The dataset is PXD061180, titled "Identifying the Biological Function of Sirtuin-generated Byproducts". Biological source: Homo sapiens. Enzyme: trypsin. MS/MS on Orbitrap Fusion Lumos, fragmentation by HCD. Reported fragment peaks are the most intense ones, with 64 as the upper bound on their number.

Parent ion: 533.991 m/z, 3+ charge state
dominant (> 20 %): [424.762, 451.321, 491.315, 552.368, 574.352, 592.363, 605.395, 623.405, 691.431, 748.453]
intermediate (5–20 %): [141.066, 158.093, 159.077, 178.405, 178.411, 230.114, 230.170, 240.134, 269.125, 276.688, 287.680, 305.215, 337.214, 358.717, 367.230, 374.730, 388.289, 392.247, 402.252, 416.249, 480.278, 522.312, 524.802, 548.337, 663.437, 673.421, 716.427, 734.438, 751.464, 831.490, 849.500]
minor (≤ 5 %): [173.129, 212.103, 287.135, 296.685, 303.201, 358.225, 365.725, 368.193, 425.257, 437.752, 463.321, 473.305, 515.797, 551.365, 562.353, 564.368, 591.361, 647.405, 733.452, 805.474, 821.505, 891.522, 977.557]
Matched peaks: {"y(1)+": 451.321, "y(2)+": 552.368, "y(2)++": 276.688, "y(3)+": 623.405, "y(4)+": 751.464, "b(1)+": 392.247, "b(2)+": 491.315, "b(3)+": 592.363, "b(4)+": 691.431, "b(5)+": 748.453, "b(6)+": 849.500, "b(7)+": 977.557, "y(3)-H2O+": 605.395, "y(3)-H2O++": 303.201, "y(4)-H2O+": 733.452, "y(4)-NH3+": 734.438, "y(4)-H2O++": 367.230, "y(6)-H2O+": 891.522, "b(2)-H2O+": 473.305, "b(3)-H2O+": 574.352, "b(4)-H2O+": 673.421, "b(6)-H2O+": 831.490, "a(2)+": 463.321, "a(3)+": 564.368, "a(4)+": 663.437, "a(6)+": 821.505, "int GT-H2O": 141.066, "int GT": 159.077, "int TQ-H2O": 212.103, "int TQ": 230.114, "int GTQ-H2O": 269.125, "int GTQ": 287.135, "whole tag": 305.215}
Likeliest peptide: [+304.2071]-SVTVGTQATK[+304.2071] (prob. 99%)
Modified residues: a TMTpro tag on the N-terminus and a TMTpro tag on K10; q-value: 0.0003; From protein: Nardilysin (NRDC, O43847); Location: 976-985; Species: Homo sapiens; Peptide ends: one end was not made by the enzyme; Residues whose order the peaks leave open: none